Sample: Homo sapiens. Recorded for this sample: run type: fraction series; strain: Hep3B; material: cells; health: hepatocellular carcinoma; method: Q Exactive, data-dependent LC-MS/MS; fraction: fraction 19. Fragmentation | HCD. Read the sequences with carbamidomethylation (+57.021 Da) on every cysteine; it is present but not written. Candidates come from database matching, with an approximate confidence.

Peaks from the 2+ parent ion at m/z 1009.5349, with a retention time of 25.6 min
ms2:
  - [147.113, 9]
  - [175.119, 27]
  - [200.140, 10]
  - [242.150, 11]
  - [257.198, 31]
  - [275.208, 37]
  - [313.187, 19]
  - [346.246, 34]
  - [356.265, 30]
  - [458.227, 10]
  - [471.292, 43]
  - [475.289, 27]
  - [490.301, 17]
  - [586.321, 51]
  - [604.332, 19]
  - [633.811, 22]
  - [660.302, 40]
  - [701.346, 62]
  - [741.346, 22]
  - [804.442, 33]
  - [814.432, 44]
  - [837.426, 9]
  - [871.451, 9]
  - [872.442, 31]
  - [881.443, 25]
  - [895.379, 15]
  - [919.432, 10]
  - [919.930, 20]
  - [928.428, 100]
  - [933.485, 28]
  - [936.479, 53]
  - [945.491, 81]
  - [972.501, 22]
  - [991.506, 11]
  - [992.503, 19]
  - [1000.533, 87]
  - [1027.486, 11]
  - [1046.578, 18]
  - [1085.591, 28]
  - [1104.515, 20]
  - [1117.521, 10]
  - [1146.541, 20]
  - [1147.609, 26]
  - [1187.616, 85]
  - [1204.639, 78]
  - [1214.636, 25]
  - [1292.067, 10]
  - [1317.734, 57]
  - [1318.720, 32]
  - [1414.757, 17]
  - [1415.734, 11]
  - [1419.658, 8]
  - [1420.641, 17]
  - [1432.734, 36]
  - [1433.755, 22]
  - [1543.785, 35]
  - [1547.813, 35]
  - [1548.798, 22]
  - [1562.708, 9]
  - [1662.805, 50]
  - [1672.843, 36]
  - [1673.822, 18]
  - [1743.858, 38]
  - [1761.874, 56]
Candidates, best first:
1. KKVDDDLGTIESLEEAKK 0.99
Modified residues: none; Theoretical neutral mass: 2017.0579 Da; Precursor mass error: -1.3 ppm; Cleavages seen: 16 of 17; Taxon: Homo sapiens; Residues the ladder does not order: S12-L13
Annotation: 147.11 y1 | 200.14 AK internal | 257.20 b2 | 275.21 y2 | 346.25 y3 | 356.27 b3 | 458.23 KVDD internal | 471.29 b4 | 475.29 y4 | 586.32 b5 | 604.33 y5 | 701.35 b6 | 804.44 y7 | 814.43 b7 | 871.45 b8 | 872.44 b16^2 | 881.44 y16^2 | 933.49 y8 | 936.48 b17^2 | 945.49 y17^2 | 972.50 b9 | 1000.53 precursor-H2O^2 | 1046.58 y9 | 1085.59 b10 | 1147.61 y10 | 1187.62 y11-NH3 | 1204.64 y11 | 1214.64 b11 | 1317.73 y12 | 1414.76 b13 | 1415.73 y13-NH3 | 1432.73 y13 | 1543.79 b14 | 1662.81 y15 | 1672.84 b15 | 1743.86 b16 | 1761.87 y16